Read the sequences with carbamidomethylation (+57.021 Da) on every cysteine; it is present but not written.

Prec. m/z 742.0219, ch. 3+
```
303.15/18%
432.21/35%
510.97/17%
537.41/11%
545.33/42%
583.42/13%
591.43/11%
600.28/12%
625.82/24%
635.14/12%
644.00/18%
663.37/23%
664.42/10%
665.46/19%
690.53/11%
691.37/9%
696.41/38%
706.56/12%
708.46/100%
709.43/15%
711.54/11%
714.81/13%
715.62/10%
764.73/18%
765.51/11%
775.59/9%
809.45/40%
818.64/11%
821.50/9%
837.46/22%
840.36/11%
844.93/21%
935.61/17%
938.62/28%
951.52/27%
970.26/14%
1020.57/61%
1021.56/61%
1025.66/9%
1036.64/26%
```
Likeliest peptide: GKYAYLLESTM(+15.99)NEYIEQR
Chance of being right: 0.99
Next best: none found
Mods: oxidation on M11
Calculated monoisotopic mass: 2223.0518 Da
Explained intensity: 49%
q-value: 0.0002
Precursor neutral mass: 2223.044 Da
Order not fixed by the main ion series: G1-Y5, T10-M11, E13-Y14, Q17-R18
Peak labels: 303.15 y2, 432.21 y3, 545.33 y4, 583.42 b5, 591.43 y9-H2O 2+, 600.28 y9 2+, 644.00 y10 2+, 696.41 b6, 708.46 y5 or y11 2+, 809.45 b7, 821.50 y13 2+, 837.46 y6, 840.36 b14 2+, 938.62 y15 2+ or b8, 951.52 y7, 1025.66 b17 2+ or b9

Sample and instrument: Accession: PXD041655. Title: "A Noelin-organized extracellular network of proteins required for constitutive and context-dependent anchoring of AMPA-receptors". The study covers Mus musculus and Rattus norvegicus. Conditions of this sample: method: Orbitrap Elite, nanoLC-MS/MS, CID top-10, positive; genotype: wild type; treatment: affinity purification with anti-GluA1-4 antibody mix. Cleaved with trypsin. Fragmentation | CID. Fragment m/z values are accurate only to about 0.5.